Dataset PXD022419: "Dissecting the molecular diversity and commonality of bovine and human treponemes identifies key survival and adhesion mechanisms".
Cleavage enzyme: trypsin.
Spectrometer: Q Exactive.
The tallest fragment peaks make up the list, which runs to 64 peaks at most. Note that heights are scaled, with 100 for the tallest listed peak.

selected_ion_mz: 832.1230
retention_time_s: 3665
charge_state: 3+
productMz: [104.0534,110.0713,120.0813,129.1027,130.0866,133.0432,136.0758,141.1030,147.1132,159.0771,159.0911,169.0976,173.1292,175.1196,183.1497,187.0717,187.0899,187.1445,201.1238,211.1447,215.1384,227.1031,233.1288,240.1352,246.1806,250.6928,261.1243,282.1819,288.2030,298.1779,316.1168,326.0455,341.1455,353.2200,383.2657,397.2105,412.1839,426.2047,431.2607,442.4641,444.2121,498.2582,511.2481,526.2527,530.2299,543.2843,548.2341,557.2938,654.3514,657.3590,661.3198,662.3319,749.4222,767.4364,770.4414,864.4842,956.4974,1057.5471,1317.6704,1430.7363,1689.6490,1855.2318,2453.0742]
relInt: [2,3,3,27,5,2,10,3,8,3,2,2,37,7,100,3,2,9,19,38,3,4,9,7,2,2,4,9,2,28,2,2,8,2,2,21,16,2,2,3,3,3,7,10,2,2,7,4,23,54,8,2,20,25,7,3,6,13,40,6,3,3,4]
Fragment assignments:
| m/z | ion |
|---|---|
| 147.1132 | y1+ |
| 246.1806 | y2+ |
| 431.2607 | y4+ |
| 657.3590 | y6+ |
| 770.4414 | y7+ |
| 956.4974 | y9+ |
| 1057.5471 | y10+ |
| 1317.6704 | y12+ |
| 1430.7363 | y13+ |
| 201.1238 | b2+ |
| 298.1779 | b3+ |
| 129.1027 | y1-H2O+ |
| 130.0866 | y1-NH3+ |
| 543.2843 | y5-NH3+ |
| 173.1292 | a2+ |
| 282.1819 | internal-PLA |
| 316.1168 | internal-ADE |
| 341.1455 | internal-PEN |
| 397.2105 | internal-PLAD |
| 412.1839 | internal-PENA |
| 444.2121 | internal-ADEK |
| 511.2481 | internal-PENAV |
| 526.2527 | internal-PLADE |
| 548.2341 | internal-PYTGE |
| 661.3198 | internal-PYTGEI |
| 136.0758 | imm. Y |
Shortlist:
1. SLPIPLADEKIPYTGEIPENAVK: 99%
Formula: C114H184N26O36
Monoisotopic mass: 2493.3367 Da
Backbone bonds with an ion: 11 of 22
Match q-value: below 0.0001
Neutral mass: 2493.347 Da
Stretches of unproven order: S1-L2, I4-K10, P12-Y13, G15-E16, P18-E19, N20-A21